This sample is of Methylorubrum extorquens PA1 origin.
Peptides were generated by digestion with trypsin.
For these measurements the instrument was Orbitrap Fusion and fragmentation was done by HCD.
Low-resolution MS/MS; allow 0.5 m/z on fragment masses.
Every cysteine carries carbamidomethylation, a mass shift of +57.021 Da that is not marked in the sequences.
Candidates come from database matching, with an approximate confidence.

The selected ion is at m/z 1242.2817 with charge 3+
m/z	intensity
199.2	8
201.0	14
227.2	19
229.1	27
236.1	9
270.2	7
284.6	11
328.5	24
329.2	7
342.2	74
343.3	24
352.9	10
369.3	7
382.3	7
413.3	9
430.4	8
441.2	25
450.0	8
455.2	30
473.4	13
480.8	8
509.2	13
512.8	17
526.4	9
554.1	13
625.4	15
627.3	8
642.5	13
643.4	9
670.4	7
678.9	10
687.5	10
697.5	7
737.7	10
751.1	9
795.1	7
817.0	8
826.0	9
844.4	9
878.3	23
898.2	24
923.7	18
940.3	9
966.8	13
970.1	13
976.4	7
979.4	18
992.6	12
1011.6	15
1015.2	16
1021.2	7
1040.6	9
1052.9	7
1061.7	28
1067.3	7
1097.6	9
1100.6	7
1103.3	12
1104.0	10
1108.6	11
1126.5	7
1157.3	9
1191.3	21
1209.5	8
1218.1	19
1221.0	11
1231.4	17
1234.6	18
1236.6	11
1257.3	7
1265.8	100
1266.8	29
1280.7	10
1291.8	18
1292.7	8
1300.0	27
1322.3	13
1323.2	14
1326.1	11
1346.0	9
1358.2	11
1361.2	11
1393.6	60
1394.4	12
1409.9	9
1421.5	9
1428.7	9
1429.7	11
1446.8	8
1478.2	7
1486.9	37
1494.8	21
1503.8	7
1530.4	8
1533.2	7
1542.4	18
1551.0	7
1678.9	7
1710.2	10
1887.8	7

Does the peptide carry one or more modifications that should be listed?
No.

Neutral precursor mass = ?
The neutral mass is 3723.823 Da, from (m/z − 1.00728) × 3.

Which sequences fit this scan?
LLDLVAEDAAALGCNAQIAHALTITECGSSADGQIR (99%)

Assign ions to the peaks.
y4 = 473.4 | y12 = 1280.7 | y13 = 1393.6 | y13++ = 697.5 | y14 = 1494.8 | y16 = 1678.9 | y22++ = 1157.3 | y24++ = 1265.8 | y24+++ = 844.4 | y25++ = 1322.3 | y28++ = 1428.7 | y30++ = 1551.0 | b2 = 227.2 | b3 = 342.2 | b4 = 455.2 | b6 = 625.4 | b9 = 940.3 | b10 = 1011.6 | b28++ = 1446.8 | y2-H2O = 270.2 | b13-H2O = 1234.6 | b20-H2O++ = 1015.2 | a2 = 199.2 | p-H2O+++ = 1236.6 | y13 isotope = 1394.4

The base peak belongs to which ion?
The ion observed at m/z 1265.8 is y24++. It represents the last 24 residues (GCNAQIAHALTITECGSSADGQIR), charge 2+.